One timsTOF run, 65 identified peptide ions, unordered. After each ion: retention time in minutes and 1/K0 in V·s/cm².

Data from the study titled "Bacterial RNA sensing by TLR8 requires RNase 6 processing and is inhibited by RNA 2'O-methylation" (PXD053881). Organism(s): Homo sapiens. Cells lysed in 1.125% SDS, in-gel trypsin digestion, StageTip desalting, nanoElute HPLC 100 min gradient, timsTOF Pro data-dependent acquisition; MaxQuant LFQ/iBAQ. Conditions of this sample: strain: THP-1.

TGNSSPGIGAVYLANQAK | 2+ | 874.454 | 49.4 min | 1.072
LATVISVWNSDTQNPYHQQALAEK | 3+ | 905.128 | 67.8 min | 1.000
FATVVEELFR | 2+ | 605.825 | 81.4 min | 0.878
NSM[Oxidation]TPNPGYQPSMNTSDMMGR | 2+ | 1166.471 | 48.9 min | 1.194
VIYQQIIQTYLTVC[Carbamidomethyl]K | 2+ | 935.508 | 85.9 min | 1.143
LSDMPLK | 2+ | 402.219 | 23.6 min | 0.745
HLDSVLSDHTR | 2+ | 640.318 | 13.0 min | 0.932
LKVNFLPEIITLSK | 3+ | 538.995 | 83.0 min | 0.826
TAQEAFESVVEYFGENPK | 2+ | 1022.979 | 86.0 min | 1.181
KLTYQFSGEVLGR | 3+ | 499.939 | 49.3 min | 0.794
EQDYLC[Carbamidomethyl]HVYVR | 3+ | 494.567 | 38.9 min | 0.816
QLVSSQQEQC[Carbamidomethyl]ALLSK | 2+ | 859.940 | 41.6 min | 1.063
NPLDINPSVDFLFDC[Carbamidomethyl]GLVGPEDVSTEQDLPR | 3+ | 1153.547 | 92.7 min | 1.078
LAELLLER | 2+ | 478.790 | 54.6 min | 0.813
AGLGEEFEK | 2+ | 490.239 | 26.6 min | 0.800
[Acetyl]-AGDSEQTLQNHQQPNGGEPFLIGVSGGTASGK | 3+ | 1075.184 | 68.2 min | 1.102
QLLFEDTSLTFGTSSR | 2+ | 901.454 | 79.0 min | 1.115
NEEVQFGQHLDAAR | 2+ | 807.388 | 31.3 min | 1.057
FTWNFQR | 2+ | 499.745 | 55.4 min | 0.816
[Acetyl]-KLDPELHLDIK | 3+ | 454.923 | 55.7 min | 0.767
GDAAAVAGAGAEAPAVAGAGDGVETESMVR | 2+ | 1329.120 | 59.5 min | 1.303
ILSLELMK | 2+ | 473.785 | 65.7 min | 0.832
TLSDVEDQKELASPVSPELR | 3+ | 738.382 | 55.4 min | 0.877
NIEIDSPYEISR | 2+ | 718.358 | 55.5 min | 0.975
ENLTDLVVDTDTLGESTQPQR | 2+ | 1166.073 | 76.7 min | 1.259
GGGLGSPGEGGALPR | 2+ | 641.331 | 28.7 min | 0.928
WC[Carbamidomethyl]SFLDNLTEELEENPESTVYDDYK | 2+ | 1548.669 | 91.5 min | 1.428
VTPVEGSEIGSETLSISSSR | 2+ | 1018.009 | 75.3 min | 1.225
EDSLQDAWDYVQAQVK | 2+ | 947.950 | 85.9 min | 1.133
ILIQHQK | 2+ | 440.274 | 6.8 min | 0.802
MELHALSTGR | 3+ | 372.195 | 22.2 min | 0.746
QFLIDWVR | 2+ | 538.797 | 77.5 min | 0.876
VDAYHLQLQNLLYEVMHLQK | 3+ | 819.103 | 90.8 min | 1.041
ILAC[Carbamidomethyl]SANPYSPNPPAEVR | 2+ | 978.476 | 46.9 min | 1.126
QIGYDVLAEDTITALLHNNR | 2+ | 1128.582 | 89.0 min | 1.351
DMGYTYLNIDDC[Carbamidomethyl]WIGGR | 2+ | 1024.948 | 84.9 min | 1.153
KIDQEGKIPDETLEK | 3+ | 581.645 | 22.7 min | 0.852
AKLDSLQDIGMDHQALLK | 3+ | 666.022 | 59.3 min | 0.929
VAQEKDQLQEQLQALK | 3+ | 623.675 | 48.1 min | 0.833
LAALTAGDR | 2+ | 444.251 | 17.1 min | 0.797
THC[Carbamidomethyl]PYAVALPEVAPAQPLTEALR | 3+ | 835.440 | 76.8 min | 0.954
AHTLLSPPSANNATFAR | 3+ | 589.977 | 43.1 min | 0.852
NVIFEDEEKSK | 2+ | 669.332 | 18.7 min | 0.943
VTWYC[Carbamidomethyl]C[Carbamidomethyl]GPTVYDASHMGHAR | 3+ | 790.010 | 50.3 min | 0.925
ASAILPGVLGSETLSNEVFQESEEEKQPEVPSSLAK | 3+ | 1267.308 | 84.1 min | 1.321
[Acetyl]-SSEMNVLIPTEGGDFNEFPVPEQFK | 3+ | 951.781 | 89.8 min | 0.992
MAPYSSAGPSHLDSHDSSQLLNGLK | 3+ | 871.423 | 55.6 min | 0.984
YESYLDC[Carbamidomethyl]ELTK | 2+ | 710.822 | 47.0 min | 0.997
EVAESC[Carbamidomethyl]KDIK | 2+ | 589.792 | 6.6 min | 0.918
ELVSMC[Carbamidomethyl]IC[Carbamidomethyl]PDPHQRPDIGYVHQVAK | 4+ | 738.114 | 59.0 min | 0.913
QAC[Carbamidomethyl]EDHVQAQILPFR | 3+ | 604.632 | 51.2 min | 0.859
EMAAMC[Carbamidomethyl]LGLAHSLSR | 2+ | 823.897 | 59.0 min | 1.098
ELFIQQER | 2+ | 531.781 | 33.6 min | 0.868
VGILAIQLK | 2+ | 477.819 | 67.8 min | 0.820
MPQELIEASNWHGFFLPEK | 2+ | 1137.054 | 83.8 min | 1.329
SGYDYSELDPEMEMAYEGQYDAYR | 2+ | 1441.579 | 79.5 min | 1.334
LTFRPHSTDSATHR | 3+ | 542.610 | 7.7 min | 0.834
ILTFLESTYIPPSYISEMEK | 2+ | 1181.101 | 88.0 min | 1.260
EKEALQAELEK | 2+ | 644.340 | 18.5 min | 0.963
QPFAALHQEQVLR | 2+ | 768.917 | 42.5 min | 1.062
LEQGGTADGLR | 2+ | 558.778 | 12.0 min | 0.872
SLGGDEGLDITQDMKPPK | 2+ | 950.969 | 58.1 min | 1.187
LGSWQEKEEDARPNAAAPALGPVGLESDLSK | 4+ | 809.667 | 65.9 min | 1.076
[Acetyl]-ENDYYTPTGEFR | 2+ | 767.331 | 51.4 min | 0.988
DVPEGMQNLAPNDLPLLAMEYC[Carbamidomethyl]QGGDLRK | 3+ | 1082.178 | 86.9 min | 1.050